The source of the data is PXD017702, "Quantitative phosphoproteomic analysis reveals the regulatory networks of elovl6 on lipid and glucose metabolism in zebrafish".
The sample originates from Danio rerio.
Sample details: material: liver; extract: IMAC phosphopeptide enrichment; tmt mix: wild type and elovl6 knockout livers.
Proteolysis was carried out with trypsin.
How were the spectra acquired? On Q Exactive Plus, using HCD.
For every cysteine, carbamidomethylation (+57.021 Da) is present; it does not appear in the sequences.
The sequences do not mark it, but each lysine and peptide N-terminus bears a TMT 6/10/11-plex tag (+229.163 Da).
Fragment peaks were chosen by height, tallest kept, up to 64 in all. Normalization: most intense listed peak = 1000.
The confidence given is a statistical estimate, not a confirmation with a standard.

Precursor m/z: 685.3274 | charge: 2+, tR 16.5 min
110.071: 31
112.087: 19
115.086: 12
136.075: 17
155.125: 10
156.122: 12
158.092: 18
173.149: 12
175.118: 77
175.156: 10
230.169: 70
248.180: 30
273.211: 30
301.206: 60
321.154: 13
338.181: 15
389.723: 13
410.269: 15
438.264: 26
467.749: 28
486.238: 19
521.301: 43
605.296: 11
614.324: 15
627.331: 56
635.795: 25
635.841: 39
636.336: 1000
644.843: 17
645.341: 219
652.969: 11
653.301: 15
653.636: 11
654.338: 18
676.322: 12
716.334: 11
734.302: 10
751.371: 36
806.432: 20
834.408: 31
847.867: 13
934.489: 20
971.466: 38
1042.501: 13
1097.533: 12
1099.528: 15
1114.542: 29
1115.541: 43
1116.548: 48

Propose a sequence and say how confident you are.
AHT[+79.9663]DGLQYR (0.99)

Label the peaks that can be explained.
110.071: immonium H
112.087: immonium R-NH3
136.075: immonium Y
158.092: y1-NH3
175.118: y1
230.169: cleaved tag
273.211: a1
301.206: b1
321.154: y2-NH3
338.181: y2
410.269: a2
438.264: b2
467.749: b7-H3PO4 2+
486.238: y8-H3PO4 2+
521.301: b3-H3PO4
676.322: parent-H2O 2+
734.302: b4
751.371: y6
806.432: b6-H3PO4
834.408: y7-H3PO4
934.489: b7-H3PO4
971.466: y8-H3PO4

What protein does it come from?
Protein KHNYN isoform X1 (khnyn, A0ACD6B6D1), residues 722 to 730.